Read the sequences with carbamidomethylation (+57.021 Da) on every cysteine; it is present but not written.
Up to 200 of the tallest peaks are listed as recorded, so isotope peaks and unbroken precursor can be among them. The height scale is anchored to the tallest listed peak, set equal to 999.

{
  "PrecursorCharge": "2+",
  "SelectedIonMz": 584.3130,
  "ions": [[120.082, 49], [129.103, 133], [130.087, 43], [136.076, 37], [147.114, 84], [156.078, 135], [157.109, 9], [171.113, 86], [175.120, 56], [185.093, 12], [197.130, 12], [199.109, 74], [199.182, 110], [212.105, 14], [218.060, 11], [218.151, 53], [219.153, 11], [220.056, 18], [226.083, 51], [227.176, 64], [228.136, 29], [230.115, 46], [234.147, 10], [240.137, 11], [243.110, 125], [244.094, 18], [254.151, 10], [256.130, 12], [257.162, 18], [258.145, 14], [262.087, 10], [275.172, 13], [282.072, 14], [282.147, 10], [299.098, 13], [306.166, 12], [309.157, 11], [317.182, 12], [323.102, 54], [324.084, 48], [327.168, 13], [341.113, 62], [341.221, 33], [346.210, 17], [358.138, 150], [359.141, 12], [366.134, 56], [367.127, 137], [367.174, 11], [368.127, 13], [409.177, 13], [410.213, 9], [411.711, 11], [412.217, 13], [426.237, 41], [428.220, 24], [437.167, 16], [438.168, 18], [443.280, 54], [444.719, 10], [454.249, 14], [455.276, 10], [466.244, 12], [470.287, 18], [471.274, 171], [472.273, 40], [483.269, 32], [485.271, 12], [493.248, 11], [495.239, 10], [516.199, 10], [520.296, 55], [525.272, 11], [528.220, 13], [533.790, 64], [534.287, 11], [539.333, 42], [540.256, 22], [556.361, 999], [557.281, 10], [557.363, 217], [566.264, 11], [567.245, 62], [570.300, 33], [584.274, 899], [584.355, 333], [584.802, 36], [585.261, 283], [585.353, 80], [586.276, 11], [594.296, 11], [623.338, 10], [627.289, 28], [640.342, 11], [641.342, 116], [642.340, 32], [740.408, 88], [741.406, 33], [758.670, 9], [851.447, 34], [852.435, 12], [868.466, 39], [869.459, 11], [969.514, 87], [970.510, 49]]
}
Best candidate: TPTQVASHAQK - 99%
PTMs: none
Mass error: +6.0 ppm
Matched intensity: 20%
Neutral mass: 1166.611 Da
Residues the ladder does not order: none
Peaks accounted for:
147.114	y1
275.172	y2
346.210	y3
483.269	y4
570.300	y5
641.342	y6
740.408	y7
868.466	y8
969.514	y9
533.790	y10++
199.109	b2
428.220	b4
411.711	b8++
129.103	y1-H2O
130.087	y1-NH3
257.162	y2-H2O
258.145	y2-NH3
466.244	y4-NH3
851.447	y8-NH3
525.272	y10-NH3++
282.147	b3-H2O
171.113	a2
309.157	internal PTQ-H2O
327.168	internal PTQ
367.174	internal ASHA
426.237	internal PTQV
534.287	y10++ iso1
642.340	y6 iso1
741.406	y7 iso1
970.510	y9 iso1

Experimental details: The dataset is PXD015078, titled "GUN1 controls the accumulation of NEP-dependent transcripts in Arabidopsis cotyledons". The sample analysed here came from Arabidopsis thaliana. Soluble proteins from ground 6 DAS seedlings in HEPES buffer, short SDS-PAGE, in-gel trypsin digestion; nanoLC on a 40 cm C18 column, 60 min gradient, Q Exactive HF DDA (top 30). Conditions of this sample: strain: Col-0; genotype: wild type; material: seedlings (cotyledons); treatment: lincomycin; time: 6 days after sowing; extract: soluble protein fraction. Proteins were digested with trypsin.